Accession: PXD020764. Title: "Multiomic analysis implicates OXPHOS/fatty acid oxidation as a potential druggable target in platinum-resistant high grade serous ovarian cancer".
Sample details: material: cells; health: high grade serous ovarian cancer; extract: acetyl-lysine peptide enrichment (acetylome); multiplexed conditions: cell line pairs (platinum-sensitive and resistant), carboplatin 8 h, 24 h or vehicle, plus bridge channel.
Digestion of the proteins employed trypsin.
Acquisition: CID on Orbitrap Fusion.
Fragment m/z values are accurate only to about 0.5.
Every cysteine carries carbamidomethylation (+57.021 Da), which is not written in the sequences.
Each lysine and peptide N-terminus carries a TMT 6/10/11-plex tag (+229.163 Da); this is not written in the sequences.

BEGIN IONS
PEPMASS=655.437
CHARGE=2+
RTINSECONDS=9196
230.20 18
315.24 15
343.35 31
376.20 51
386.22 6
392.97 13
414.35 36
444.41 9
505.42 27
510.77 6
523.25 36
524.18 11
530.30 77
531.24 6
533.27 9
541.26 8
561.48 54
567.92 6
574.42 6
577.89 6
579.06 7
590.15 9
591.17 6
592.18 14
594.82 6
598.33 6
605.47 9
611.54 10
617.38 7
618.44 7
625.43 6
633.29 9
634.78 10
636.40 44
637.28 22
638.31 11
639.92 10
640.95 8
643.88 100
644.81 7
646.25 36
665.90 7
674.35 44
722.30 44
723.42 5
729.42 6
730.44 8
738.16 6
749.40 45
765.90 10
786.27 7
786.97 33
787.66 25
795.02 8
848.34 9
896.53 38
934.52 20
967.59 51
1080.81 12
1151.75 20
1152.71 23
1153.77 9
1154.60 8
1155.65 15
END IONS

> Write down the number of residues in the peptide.
Its length is 7 residues.

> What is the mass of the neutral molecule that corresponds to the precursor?
1308.859 Da, the result of (m/z minus 1.00728) times 2.

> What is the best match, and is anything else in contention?
LAFLLFK
Posterior probability: 0.99

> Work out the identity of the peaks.
315.24 -> a(1)+; 343.35 -> b(1)+; 376.20 -> y(1)+; 386.22 -> a(2)+; 414.35 -> b(2)+; 505.42 -> y(2)-H2O+; 523.25 -> y(2)+; 524.18 -> y(2)+ 13C; 533.27 -> a(3)+; 561.48 -> b(3)+; 636.40 -> y(3)+; 637.28 -> y(3)+ 13C; 646.25 -> prec-H2O++; 674.35 -> b(4)+; 749.40 -> y(4)+; 787.66 -> b(5)+; 896.53 -> y(5)+; 934.52 -> b(6)+; 967.59 -> y(6)+

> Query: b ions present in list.
b1, b2, b3, b4, b5 and b6.

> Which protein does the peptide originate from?
Large ribosomal subunit protein mL38 (MRPL38, Q96DV4), residues 268 to 274.